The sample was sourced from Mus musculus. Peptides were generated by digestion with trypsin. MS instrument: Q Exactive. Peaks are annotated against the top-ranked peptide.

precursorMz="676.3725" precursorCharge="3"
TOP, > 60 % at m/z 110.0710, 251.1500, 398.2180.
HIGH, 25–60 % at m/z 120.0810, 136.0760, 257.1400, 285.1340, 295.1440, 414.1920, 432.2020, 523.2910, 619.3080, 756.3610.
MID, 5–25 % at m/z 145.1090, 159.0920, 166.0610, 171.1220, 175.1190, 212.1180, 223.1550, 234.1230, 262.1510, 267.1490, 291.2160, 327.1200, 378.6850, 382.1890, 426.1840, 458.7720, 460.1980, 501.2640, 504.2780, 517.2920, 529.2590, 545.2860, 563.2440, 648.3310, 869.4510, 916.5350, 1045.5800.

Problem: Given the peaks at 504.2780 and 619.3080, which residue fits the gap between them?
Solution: The step is 115.0300; aspartate (D) has residue mass 115.0269 and matches it.

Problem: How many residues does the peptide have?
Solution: 14 residues.

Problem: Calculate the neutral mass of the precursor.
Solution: M = (m/z − 1.00728) × 3 = 2026.096 Da.

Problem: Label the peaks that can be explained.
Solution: 175.12 -> y1; 262.15 -> y2; 504.28 -> y4; 619.31 -> y5; 756.36 -> y6; 378.69 -> y6++; 869.45 -> y7; 916.54 -> b5; 458.77 -> b5++; 1045.58 -> b6; 523.29 -> b6++; 110.07 -> Imm-H; 145.11 -> cleaved tag

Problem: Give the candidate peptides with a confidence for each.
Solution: (itraq4)-K(itraq4)QELEEILHDLESR
Probability correct: 99%
Close rivals: nothing close

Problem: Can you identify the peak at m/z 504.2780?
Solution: That's y4 at m/z 504.2780, in other words the last 4 residues (LESR), charge 1+.